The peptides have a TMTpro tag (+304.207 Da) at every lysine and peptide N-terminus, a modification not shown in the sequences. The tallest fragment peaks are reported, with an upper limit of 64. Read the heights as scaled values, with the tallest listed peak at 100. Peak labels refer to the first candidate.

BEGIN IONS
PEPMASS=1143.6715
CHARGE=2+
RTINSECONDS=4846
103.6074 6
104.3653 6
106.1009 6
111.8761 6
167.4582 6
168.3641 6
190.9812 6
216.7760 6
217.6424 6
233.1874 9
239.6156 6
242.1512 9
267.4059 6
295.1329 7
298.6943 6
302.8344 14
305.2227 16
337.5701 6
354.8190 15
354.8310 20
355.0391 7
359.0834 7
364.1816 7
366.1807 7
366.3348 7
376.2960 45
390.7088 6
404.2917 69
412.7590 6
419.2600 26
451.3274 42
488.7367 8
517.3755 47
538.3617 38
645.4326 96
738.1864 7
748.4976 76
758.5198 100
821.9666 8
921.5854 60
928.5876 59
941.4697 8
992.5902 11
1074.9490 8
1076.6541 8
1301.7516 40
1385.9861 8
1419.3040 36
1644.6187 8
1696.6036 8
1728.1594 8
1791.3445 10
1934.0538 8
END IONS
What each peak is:
mz,ion
758.5198,b4
645.4326,b3
748.4976,y4
404.2917,b1
921.5854,b5
928.5876,y6-CH4SO
517.3755,b2
376.2960,a1
451.3274,y1
1301.7516,y9-CH4SO
538.3617,y2
992.5902,y6
242.1512,int IQ
Proposed peptide: VIQLYPEFPM[+15.9949]PISK
Match confidence: probable
Competing matches: -
Backbone bonds with an ion: 9 of 13
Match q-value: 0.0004
From protein: Amine oxidase (Aoc1l3, Q6WIZ7)
Residues whose order the peaks leave open: P6-F8, P9-M10, P11-I12

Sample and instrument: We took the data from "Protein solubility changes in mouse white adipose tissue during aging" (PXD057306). Material from Mus musculus was analysed. Experimental condition: run type: fraction series; material: white adipose tissue; fraction: basic pH reverse phase fraction 12. The digesting enzyme was trypsin. Fragmentation was carried out by HCD, with Q Exactive HF as the instrument.